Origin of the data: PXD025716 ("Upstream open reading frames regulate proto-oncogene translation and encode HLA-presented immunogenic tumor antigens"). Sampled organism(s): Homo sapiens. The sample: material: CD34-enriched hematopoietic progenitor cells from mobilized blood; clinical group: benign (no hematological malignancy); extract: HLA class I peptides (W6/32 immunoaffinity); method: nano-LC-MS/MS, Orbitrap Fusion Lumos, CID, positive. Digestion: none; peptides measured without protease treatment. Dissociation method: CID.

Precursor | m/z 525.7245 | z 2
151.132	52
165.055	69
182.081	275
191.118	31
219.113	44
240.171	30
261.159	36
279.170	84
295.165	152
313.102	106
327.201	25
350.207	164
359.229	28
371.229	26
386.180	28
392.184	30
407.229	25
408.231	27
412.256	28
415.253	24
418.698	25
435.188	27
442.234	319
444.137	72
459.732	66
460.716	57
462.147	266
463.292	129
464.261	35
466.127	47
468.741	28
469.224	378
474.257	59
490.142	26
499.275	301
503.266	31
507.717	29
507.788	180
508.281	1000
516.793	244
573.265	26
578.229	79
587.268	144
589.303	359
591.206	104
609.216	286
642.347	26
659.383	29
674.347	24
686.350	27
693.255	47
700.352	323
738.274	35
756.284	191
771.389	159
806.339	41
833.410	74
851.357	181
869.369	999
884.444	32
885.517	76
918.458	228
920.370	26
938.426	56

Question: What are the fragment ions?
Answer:
182.08 → y(1)
295.17 → y(2)
408.23 → int FFL
442.23 → y(3)
444.14 → b(5)-H2O
462.15 → b(5)
589.30 → y(4)
591.21 → b(6)-H2O
609.22 → b(6)
738.27 → b(7)-H2O
756.28 → b(7)
851.36 → b(8)-H2O
869.37 → b(8)

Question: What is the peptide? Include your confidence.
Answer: DSDGSFFLY
Estimated probability: 0.99
Likely co-fragmented peptide: SLQEEIAFL (2+), giving y(2) 279.17, y(3) 350.21, y(4) 463.29, b(5) 587.27, b(6) 700.35, b(7) 771.39, b(8) 918.46